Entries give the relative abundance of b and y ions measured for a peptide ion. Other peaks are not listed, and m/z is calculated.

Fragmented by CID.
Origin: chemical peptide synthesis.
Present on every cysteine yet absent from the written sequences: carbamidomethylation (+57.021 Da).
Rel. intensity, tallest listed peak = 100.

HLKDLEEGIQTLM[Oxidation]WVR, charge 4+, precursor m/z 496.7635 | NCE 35
175.119 3 y1
190.126 1 b3++
203.124 1 b5+++
230.637 2 y3++
246.138 1 b6+++
251.150 1 b2
274.187 6 y2
289.152 1 b7+++
304.155 8 y4++
304.182 8 b5++
308.159 1 b8+++
360.697 4 y5++
368.703 1 b6++
379.245 1 b3
388.540 6 b10+++
411.221 4 y6++
422.223 22 b11+++
433.224 2 b7++
459.917 66 b12+++
460.267 66 y3
475.250 2 y7++
508.929 10 b13+++
518.277 10 b9++
570.956 2 b14+++
578.635 2 y14+++
582.306 15 b10++
603.978 6 b15+++
607.302 100 y4
607.356 100 b5
616.329 2 y15+++
624.824 33 y10++
632.830 69 b11++
689.345 11 y11++
689.372 11 b12++
720.386 4 y5
736.399 2 b6
762.890 4 b13++
803.401 1 y13++
821.434 3 y6
855.930 2 b14++
865.441 1 b7
922.463 1 b8
949.492 1 y7
1035.547 1 b9
1062.576 1 y8
1119.598 1 y9
1163.605 1 b10

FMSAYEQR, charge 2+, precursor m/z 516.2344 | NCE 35
175.119 4 y1
279.116 22 b2
298.145 1 y4++
303.178 4 y2
366.148 7 b3
377.180 2 y6++
432.220 9 y3
437.185 4 b4
442.700 3 y7++
595.283 20 y4
600.249 3 b5
666.321 12 y5
729.291 2 b6
753.353 100 y6
857.350 2 b7
884.393 4 y7

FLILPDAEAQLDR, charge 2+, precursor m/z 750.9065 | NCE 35
261.160 12 b2
290.146 1 y2
366.188 1 y6++
374.244 26 b3
401.706 1 y7++
403.230 1 y3
459.220 9 y8++
487.328 17 b4
507.746 7 y9++
531.289 1 y4
564.288 8 y10++
584.381 1 b5
602.326 3 y5
620.830 6 y11++
677.372 1 y12++
699.408 1 b6
731.368 2 y6
770.445 2 b7
802.405 2 y7
899.487 2 b8
917.432 2 y8
970.524 1 b9
1014.485 100 y9
1098.583 1 b10
1127.569 18 y10
1211.667 1 b11
1240.653 7 y11
1326.694 1 b12
1353.737 1 y12

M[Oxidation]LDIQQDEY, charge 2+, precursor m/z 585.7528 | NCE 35
182.081 33 y1
261.127 4 b2
311.124 6 y2
376.154 7 b3
426.151 17 y3
489.238 21 b4
554.209 39 y4
617.296 33 b5
682.268 16 y5
745.355 30 b6
795.352 5 y6
860.382 23 b7
910.379 5 y7
989.424 100 b8
1023.463 1 y8

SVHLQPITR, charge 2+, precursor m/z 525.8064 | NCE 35
175.119 1 y1
187.108 1 b2
219.129 1 b4++
276.167 3 y2
283.158 1 b5++
324.167 16 b3
364.227 1 y6++
388.227 1 b7++
389.251 1 y3
432.756 100 y7++
437.251 11 b4
482.290 2 y8++
486.303 27 y4
565.309 11 b5
614.362 29 y5
662.362 1 b6
727.446 27 y6
775.446 1 b7
864.505 4 y7
876.494 1 b8
963.573 1 y8

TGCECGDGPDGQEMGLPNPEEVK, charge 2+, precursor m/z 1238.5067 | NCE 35
375.224 1 y3
448.150 1 b4
504.266 1 y4
601.319 23 y5
608.180 2 b5
665.202 1 b6
714.345 1 y13++
715.362 3 y6
780.229 17 b7
812.415 100 y7
820.385 1 y15++
837.250 2 b8
925.499 11 y8
934.920 1 y18++
982.520 37 y9
1014.935 6 y19++
1049.330 21 b10
1079.457 3 y20++
1106.351 2 b11
1113.561 19 y10
1159.472 3 y21++
1187.983 2 y22++
1242.604 1 y11
1363.453 10 b13
1370.662 2 y12
1427.683 26 y13
1494.493 16 b14
1542.710 2 y14
1551.515 5 b15
1639.763 8 y15
1664.599 52 b16
1696.785 31 y16
1761.651 1 b17
1811.812 3 y17
1868.833 7 y18
1875.694 17 b18
1972.747 1 b19

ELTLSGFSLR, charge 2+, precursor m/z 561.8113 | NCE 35
175.119 2 y1
243.134 6 b2
288.203 7 y2
290.166 1 y5++
333.682 1 y6++
344.182 5 b3
375.235 36 y3
390.224 2 y7++
440.748 13 y8++
457.266 5 b4
497.290 1 y9++
522.303 15 y4
544.298 64 b5
579.325 83 y5
601.319 2 b6
666.357 100 y6
748.388 3 b7
779.441 23 y7
835.420 2 b8
880.489 33 y8
948.504 1 b9
993.573 1 y9

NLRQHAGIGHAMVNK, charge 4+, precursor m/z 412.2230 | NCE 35
131.081 1 y2++
147.113 7 y1
217.122 1 b5+++
228.134 4 b2
240.802 1 b6+++
246.136 2 y4++
259.809 2 b7+++
261.156 9 y2
281.655 11 y5++
290.494 1 y8+++
297.503 1 b8+++
316.510 12 b9+++
325.180 65 b5++
333.180 4 y10+++
350.184 8 y6++
360.224 58 y3
360.699 58 b6++
362.197 100 b10+++
378.695 23 y7++
378.866 23 y11+++
384.235 14 b3
389.209 15 b7++
421.552 2 y12+++
429.556 22 b12+++
435.237 7 y8++
445.751 3 b8++
462.579 38 b13+++
463.747 84 y9++
473.586 31 y13+++
474.262 69 b9++
491.265 38 y4
499.266 79 y10++
500.593 38 b14+++
511.281 18 y14+++
512.294 11 b4
542.792 30 b10++
562.302 39 y5
567.795 5 y11++
578.310 20 b11++
643.830 15 b12++
649.353 6 b5
693.365 12 b13++
699.361 1 y6
720.390 1 b6
756.382 5 y7
766.417 1 y14++
777.411 1 b7
869.466 1 y8
890.495 1 b8
926.488 1 y9
947.517 2 b9
997.525 1 y10
1084.576 1 b10

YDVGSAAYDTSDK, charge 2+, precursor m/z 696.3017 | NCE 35
262.140 2 y2
279.098 25 b2
349.172 6 y3
364.659 1 y6++
378.166 11 b3
400.177 1 y7++
435.187 7 b4
450.219 14 y4
479.212 1 y9++
507.722 1 y10++
522.219 14 b5
557.257 52 y11++
565.246 31 y5
593.257 22 b6
614.770 1 y12++
664.294 24 b7
728.310 58 y6
799.347 73 y7
827.357 13 b8
870.384 54 y8
942.384 49 b9
957.416 33 y9
1014.437 100 y10
1043.432 5 b10
1113.506 43 y11
1130.464 2 b11
1228.533 5 y12
1245.491 3 b12

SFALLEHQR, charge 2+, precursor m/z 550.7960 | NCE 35
175.119 4 y1
235.108 30 b2
285.143 2 y4++
303.178 23 y2
306.145 52 b3
341.685 9 y5++
398.227 25 y6++
399.711 1 b7++
419.229 21 b4
433.746 68 y7++
440.236 47 y3
463.740 1 b8++
507.280 7 y8++
532.313 10 b5
569.279 89 y4
661.356 5 b6
682.363 100 y5
795.447 35 y6
798.414 16 b7
866.484 39 y7
926.473 8 b8
1013.553 1 y8

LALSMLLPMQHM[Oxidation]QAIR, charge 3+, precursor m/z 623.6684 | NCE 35
175.119 1 y1
185.128 5 b2
244.153 1 y4++
288.203 1 y2
298.213 6 b3
359.240 1 y3
385.245 13 b4
386.200 4 y6++
450.229 2 y7++
487.299 3 y4
515.750 6 y8++
516.285 21 b5
564.276 86 y9++
618.336 1 b11++
620.818 1 y10++
629.369 5 b6
634.334 2 y5
677.360 53 y11++
691.853 1 b12++
742.453 49 b7
742.880 49 y12++
771.393 3 y6
786.396 96 y13++
791.401 3 b14++
839.506 1 b8
842.938 100 y14++
847.943 2 b15++
878.457 14 y15++
899.452 2 y7
970.546 1 b9
1030.492 2 y8
1098.605 1 b10
1127.545 2 y9
1510.758 1 b13

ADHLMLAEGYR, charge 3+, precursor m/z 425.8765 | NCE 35
162.569 1 b3++
175.119 10 y1
187.071 2 b2
198.106 1 y3++
219.111 2 b4++
262.627 13 y4++
284.631 2 b5++
298.145 37 y5++
324.130 3 b3
338.182 21 y2
341.173 27 b6++
354.687 17 y6++
376.692 43 b7++
395.204 93 y3
437.214 2 b4
441.213 40 b8++
469.724 9 b9++
524.246 100 y4
545.279 2 y9++
551.255 2 b10++
568.255 18 b5
595.283 35 y5
602.793 1 y10++
681.339 35 b6
708.367 3 y6
752.376 20 b7
839.408 1 y7
881.419 1 b8
938.440 1 b9